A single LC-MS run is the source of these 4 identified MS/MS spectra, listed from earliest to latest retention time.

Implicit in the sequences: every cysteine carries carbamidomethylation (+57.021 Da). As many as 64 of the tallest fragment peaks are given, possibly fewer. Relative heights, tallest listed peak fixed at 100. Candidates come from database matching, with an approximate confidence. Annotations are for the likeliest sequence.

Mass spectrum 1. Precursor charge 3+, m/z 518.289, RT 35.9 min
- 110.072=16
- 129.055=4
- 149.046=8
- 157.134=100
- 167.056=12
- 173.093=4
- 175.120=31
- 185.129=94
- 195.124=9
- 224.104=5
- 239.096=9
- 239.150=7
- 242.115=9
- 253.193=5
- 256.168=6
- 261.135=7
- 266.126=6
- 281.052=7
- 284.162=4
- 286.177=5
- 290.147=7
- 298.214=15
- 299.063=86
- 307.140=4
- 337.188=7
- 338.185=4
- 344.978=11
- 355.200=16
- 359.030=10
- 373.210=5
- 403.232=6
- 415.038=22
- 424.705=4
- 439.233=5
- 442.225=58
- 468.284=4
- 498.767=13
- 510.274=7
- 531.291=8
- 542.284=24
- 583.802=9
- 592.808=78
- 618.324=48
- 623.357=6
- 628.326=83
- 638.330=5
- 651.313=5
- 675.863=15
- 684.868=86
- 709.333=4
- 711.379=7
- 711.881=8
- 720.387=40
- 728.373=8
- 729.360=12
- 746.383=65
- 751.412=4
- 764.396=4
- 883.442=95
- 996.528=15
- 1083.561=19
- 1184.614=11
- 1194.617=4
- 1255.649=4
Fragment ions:
ion	m/z
imm(H)	110.072
a2	157.134
internal-AT	173.093
y1	175.120
b2	185.129
internal-ALA	256.168
internal-HQ	266.126
internal-LAT	286.177
y2	290.147
b3	298.214
internal-SIH	338.185
internal-LATS	373.210
y3	403.232
internal-TSIH	439.233
y7²⁺	442.225
y8²⁺	498.767
y4	531.291
y9²⁺	542.284
y10-H2O²⁺	583.802
y10²⁺	592.808
y5	618.324
b12-H2O²⁺	623.357
y11²⁺	628.326
y12-H2O²⁺	675.863
y12²⁺	684.868
y13-H2O²⁺	711.379
y13-NH3²⁺	711.881
y13²⁺	720.387
y6-H2O	728.373
y6-NH3	729.360
y6	746.383
y7	883.442
y8	996.528
y9	1083.561
y10	1184.614
y11	1255.649
Candidates: {"LALATSIHQSQLDR": 0.99}
Share of listed intensity explained: 78%; Backbone bonds with an ion: 13 of 13

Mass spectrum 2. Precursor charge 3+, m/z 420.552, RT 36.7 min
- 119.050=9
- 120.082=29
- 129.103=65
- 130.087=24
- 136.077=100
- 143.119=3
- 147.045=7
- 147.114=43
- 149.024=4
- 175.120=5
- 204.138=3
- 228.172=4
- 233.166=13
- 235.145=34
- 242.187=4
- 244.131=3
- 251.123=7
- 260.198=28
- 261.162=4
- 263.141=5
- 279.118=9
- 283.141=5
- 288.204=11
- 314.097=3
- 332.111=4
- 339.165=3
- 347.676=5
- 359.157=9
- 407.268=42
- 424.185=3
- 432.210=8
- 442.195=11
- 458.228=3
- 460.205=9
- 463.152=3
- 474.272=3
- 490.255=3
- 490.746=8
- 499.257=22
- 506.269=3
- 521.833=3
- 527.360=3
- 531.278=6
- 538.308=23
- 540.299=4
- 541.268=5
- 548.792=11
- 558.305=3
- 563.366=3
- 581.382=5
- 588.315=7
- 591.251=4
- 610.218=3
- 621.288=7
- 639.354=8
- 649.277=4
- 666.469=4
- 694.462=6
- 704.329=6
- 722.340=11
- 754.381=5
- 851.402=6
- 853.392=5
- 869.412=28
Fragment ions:
ion	m/z
imm(F)	120.082
y1-H2O	129.103
y1-NH3	130.087
imm(Y)	136.077
y1	147.114
y3²⁺	204.138
internal-VK	228.172
internal-FL-CO	233.166
a2	235.145
y2-H2O	242.187
internal-KD	244.131
internal-MF-CO	251.123
y2	260.198
internal-FL	261.162
b2	263.141
internal-MF	279.118
internal-DDT-H2O	314.097
internal-DDT	332.111
internal-KDD	359.157
y3	407.268
internal-VKDD	458.228
internal-KDDT	460.205
internal-DDTM	463.152
y8-H2O²⁺	490.255
y8-NH3²⁺	490.746
y8²⁺	499.257
b4	506.269
y4	538.308
y9²⁺	548.792
b5	621.288
y5	639.354
b6-H2O	704.329
b6	722.340
y6	754.381
y7-H2O	851.402
y7	869.412
Candidates: {"YVKDDTMFLK": 0.99}
Share of listed intensity explained: 81%; Backbone bonds with an ion: 9 of 9

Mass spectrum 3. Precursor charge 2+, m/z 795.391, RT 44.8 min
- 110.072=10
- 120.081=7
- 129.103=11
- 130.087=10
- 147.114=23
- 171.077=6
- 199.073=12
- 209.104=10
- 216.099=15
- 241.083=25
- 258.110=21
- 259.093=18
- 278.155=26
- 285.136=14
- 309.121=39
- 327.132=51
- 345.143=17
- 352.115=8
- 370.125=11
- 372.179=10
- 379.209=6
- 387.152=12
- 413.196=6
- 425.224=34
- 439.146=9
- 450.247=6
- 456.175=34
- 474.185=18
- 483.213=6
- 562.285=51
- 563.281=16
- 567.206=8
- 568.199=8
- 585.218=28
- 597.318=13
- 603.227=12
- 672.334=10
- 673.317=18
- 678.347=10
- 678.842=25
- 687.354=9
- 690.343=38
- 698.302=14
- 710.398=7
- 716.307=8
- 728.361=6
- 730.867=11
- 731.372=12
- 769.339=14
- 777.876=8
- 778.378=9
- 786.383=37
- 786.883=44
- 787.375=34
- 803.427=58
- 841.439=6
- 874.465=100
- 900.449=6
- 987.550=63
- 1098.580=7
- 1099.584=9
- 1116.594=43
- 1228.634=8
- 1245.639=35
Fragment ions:
ion	m/z
imm(H)	110.072
imm(F)	120.081
y1-H2O	129.103
y1-NH3	130.087
y1	147.114
b2-H2O	199.073
internal-SQ	216.099
internal-EE-H2O	241.083
internal-QE	258.110
internal-EE	259.093
y2	278.155
internal-HF	285.136
b3-H2O	327.132
b3	345.143
internal-EEL	372.179
internal-LQH	379.209
internal-QEE	387.152
internal-QHF	413.196
y3	425.224
internal-ALQH	450.247
b4-H2O	456.175
b4	474.185
y4	562.285
b5-H2O	585.218
b5	603.227
y5-NH3	673.317
y11-H2O²⁺	678.347
y11-NH3²⁺	678.842
y11²⁺	687.354
y5	690.343
b6-H2O	698.302
b6	716.307
y12²⁺	730.867
y12²⁺ iso1	731.372
b7-H2O	769.339
p-H2O²⁺	786.383
p-NH3²⁺	786.883
y6	803.427
y7	874.465
y8	987.550
y9-H2O	1098.580
y9-H2O iso1	1099.584
y9	1116.594
y10	1245.639
Candidates: {"ESQEELALQHFMK": 0.99}
Share of listed intensity explained: 82%; Backbone bonds with an ion: 12 of 12

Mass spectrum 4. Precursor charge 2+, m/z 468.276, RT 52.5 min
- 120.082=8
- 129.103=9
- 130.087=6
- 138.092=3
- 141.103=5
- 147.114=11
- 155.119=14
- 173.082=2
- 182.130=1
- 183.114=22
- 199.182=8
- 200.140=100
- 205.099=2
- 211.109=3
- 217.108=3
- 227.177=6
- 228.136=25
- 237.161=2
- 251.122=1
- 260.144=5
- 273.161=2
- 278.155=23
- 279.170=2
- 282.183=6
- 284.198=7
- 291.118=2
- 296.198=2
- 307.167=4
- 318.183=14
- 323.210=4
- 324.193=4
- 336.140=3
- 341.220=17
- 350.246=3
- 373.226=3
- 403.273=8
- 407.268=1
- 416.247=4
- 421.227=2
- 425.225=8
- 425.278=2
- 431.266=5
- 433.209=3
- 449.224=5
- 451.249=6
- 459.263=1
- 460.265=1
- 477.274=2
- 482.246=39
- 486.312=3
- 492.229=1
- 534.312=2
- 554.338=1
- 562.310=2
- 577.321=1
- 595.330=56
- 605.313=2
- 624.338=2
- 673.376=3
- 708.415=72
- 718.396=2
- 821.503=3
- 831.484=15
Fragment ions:
ion	m/z
imm(F)	120.082
y1-H2O	129.103
y1-NH3	130.087
y1	147.114
internal-LL-CO	199.182
a2	200.140
internal-GF	205.099
b2-NH3	211.109
internal-LL	227.177
b2	228.136
y2-H2O	260.144
y2	278.155
internal-LLG	284.198
internal-LGF	318.183
b3-H2O	323.210
b3-NH3	324.193
internal-GFM	336.140
b3	341.220
y3	425.225
internal-LLGF	431.266
internal-LGFM	449.224
y4	482.246
y5	595.330
y6	708.415
y7	821.503
Candidates: {"NLLLGFMK": 0.99}
Share of listed intensity explained: 76%; Backbone bonds with an ion: 7 of 7

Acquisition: The sample was taken from Homo sapiens. The peptide ions were fragmented by HCD.